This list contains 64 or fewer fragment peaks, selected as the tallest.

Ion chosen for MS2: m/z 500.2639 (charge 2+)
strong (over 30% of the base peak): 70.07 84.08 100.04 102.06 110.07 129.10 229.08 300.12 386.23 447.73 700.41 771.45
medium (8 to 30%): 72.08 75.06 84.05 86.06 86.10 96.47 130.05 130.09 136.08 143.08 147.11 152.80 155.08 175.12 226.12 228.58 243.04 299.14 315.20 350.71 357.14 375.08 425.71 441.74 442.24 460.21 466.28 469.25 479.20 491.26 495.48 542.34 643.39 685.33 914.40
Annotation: 147.11 (y(1)), 315.20 (y(3)), 542.34 (y(5)), 643.39 (y(6)), 700.41 (y(7)), 350.71 (y(7)^2+), 771.45 (y(8)), 386.23 (y(8)^2+), 100.04 (b(1)), 229.08 (b(2)), 300.12 (b(3)), 357.14 (b(4)), 685.33 (b(7)), 129.10 (y(1)-H2O), 130.09 (y(1)-NH3), 441.74 (y(9)-H2O^2+), 442.24 (y(9)-NH3^2+), 491.26 (p-H2O^2+), 70.07 (immonium P), 84.05 (immonium E-H2O), 84.08 (immonium K-NH3), 102.06 (immonium E)
Likeliest peptide: (ac)-GEAGTARPAK
Estimated probability: 99%
Other candidates: none
Mods: acetylation on the N-terminus
Elemental formula: C41H70N14O15
Bonds covered: 7 of 9
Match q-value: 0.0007
Protein match: TDP43_N domain-containing protein (WBGene00107249, A0A2A6C5D6)
Position in protein: 2-11
Measured neutral mass: 998.513 Da
Order not fixed by the main ion series: A6-R7, P8-A9

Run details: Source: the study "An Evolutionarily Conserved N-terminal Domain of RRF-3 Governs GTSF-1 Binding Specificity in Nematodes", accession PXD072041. Species in the dataset: Caenorhabditis briggsae and Pristionchus pacificus. Experimental condition: material: whole animals (gravid adults); genotype: wild type; treatment: IgG control (rabbit IgG); time: adult; extract: immunoprecipitation. Digest: trypsin. Run on Q Exactive Plus, fragmented with HCD.